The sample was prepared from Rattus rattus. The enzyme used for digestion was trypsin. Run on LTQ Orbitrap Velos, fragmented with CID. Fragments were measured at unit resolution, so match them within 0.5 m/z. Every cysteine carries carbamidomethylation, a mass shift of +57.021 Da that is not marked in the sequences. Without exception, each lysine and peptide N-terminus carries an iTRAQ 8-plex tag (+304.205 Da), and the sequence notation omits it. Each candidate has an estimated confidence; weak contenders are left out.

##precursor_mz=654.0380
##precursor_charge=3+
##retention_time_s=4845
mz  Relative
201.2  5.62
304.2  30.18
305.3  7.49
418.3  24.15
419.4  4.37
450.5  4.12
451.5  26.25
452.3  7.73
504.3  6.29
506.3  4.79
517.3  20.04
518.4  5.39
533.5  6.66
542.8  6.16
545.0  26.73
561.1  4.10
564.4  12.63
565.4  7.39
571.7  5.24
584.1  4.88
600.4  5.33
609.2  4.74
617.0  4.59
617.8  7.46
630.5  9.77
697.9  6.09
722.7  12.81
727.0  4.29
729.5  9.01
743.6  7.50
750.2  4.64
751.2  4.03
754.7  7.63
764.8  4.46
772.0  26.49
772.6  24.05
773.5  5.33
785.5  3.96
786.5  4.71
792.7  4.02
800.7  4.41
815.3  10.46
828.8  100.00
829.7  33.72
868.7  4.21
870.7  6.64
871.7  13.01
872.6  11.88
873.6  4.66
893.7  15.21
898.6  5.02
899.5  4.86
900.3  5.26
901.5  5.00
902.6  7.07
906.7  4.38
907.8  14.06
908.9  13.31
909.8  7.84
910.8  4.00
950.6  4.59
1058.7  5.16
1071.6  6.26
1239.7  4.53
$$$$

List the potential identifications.
1. LVILEGELERAEER [0.99]

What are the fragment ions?
304.2 -> y2 | 504.3 -> y4 | 902.6 -> y7 | 545.0 -> y9²⁺ | 722.7 -> y12²⁺ | 772.0 -> y13²⁺ | 418.3 -> b1 | 517.3 -> b2 | 630.5 -> b3 | 743.6 -> b4 | 1058.7 -> b7 | 828.8 -> b12²⁺ | 893.7 -> b13²⁺ | 419.4 -> b1+i | 518.4 -> b2+i

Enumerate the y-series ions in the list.
y2, y4, y7, y9, y12 and y13.

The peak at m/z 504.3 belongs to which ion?
m/z 504.3 is due to y4, that is, the last 4 residues (AEER), charge 1+.

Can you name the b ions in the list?
b1, b2, b3, b4, b7, b12 and b13.

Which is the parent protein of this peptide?
Tropomyosin alpha-4 chain (Tpm4, P09495, Rattus norvegicus), residues 133 to 146.